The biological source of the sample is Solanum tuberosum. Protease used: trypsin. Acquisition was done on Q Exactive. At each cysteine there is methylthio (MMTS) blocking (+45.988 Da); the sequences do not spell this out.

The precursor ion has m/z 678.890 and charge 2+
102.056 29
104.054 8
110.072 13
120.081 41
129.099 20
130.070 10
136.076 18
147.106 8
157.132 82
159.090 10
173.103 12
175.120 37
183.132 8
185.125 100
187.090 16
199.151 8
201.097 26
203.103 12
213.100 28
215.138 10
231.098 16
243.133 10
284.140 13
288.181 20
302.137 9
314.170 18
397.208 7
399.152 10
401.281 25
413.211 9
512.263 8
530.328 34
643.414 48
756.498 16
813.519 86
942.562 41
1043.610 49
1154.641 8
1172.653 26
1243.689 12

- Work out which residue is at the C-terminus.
  That is arginine (R).

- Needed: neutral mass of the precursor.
  It comes to 1355.765 Da, via (m/z − 1.00728) × 2.

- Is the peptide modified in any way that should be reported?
  No, nothing to report.

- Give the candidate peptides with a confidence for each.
  LAETEGLLEILR
Certainty: confident, 99%
Next best: none

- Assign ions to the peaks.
  102.06 is imm E, 157.13 is a2, 175.12 is y1, 203.10 is internal ET-CO, 215.14 is internal LE-CO, 231.10 is internal ET, 243.13 is internal LE, 302.14 is internal AET, 314.17 is b3, 397.21 is b4-H2O, 530.33 is y4, 643.41 is y5, 756.50 is y6, 813.52 is y7, 942.56 is y8, 1043.61 is y9, 1154.64 is y10-H2O, 1172.65 is y10, 1243.69 is y11

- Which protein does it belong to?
  WIT1/2 N-terminal helical bundle domain-containing protein (KY290_032747, A0ABQ7UEK9), residues 924 to 935 (shared; other genes: 1).

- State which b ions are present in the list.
  b3.